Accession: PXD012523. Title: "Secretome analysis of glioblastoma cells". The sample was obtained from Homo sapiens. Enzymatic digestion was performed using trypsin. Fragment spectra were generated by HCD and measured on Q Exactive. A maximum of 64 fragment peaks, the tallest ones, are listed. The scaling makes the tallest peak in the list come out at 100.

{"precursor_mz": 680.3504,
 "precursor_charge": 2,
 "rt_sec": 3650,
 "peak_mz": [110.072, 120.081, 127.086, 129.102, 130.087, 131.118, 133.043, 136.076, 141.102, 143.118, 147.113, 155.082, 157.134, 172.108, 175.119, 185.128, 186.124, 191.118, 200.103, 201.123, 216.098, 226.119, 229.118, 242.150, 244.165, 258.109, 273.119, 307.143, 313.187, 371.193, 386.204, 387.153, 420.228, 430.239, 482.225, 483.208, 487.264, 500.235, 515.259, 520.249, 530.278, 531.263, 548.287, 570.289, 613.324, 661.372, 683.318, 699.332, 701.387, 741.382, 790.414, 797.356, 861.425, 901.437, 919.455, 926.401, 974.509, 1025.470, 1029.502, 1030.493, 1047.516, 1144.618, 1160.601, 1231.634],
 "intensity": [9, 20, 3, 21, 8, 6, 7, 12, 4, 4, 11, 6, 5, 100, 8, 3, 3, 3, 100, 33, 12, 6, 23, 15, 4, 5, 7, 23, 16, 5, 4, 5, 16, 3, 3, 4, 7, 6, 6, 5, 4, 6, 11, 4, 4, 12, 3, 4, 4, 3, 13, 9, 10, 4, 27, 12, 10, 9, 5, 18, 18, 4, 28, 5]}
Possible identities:
1. [Carbamidomethyl]-AALQEELQLC[Carbamidomethyl]K, probable, 90%
Explained intensity: 66%; Backbone bonds with an ion: 10 of 10; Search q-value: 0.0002; Source protein: Fatty acid synthase (FASN, P49327); Position in protein: 1132-1142; Organism: Homo sapiens; Observed mass: 1358.686 Da
Fragment ions:
m/z 129.102: y_1-18
m/z 130.087: y_1-17
m/z 133.043: C(cam) immonium
m/z 147.113: y_1
m/z 157.134: AL-28 internal
m/z 172.108: a_2
m/z 185.128: AL internal
m/z 200.103: b_2
m/z 242.150: LQ internal
m/z 258.109: QE internal
m/z 307.143: y_2
m/z 313.187: b_3
m/z 371.193: LQE internal
m/z 387.153: QEE internal
m/z 420.228: y_3
m/z 500.235: LQEE internal
m/z 515.259: y_8-18(2+)
m/z 530.278: y_4-18
m/z 531.263: y_4-17
m/z 548.287: y_4
m/z 570.289: b_5
m/z 661.372: y_5
m/z 699.332: b_6
m/z 790.414: y_6
m/z 919.455: y_7
m/z 1029.502: y_8-18
m/z 1030.493: y_8-17
m/z 1047.516: y_8
m/z 1160.601: y_9
m/z 1231.634: y_10